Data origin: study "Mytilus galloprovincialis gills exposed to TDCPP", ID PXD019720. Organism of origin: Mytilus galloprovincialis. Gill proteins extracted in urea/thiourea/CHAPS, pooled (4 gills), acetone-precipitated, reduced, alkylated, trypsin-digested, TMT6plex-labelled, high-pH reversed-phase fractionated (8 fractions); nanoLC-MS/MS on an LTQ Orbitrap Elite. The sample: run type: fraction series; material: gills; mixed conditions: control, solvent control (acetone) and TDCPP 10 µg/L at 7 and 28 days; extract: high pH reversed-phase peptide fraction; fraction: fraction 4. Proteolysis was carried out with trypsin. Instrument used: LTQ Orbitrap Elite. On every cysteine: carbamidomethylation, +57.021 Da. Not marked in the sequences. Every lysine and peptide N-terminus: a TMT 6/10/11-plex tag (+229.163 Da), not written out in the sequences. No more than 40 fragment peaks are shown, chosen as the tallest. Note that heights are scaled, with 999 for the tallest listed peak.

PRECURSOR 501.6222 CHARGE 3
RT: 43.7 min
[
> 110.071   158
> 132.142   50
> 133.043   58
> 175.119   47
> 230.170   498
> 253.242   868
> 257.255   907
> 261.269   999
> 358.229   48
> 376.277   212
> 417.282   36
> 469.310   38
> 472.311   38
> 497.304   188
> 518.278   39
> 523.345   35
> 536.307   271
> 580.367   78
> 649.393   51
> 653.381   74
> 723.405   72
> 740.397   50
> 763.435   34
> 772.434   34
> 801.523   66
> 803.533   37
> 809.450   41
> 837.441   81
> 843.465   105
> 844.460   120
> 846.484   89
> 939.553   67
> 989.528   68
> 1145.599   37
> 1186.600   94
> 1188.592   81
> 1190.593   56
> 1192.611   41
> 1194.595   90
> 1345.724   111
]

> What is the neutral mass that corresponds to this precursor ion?
The neutral mass is 1501.845 Da, from (m/z − 1.00728) × 3.

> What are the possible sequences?
QRPENICK (confidence 99%)

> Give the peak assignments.
376.277 y1
536.307 y2
649.393 y3
763.435 y4
989.528 y6
358.229 b1
497.304 b2-NH3
723.405 b4-NH3
837.441 b5-NH3
133.043 Imm-C(cam)
230.170 tag ion

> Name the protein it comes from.
Uncharacterized protein (MGAL_10B054671, A0A8B6E647), residues 1292 to 1299.

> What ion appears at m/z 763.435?
You are looking at y4 at m/z 763.435, which corresponds to the last 4 residues (NICK), charge 1+.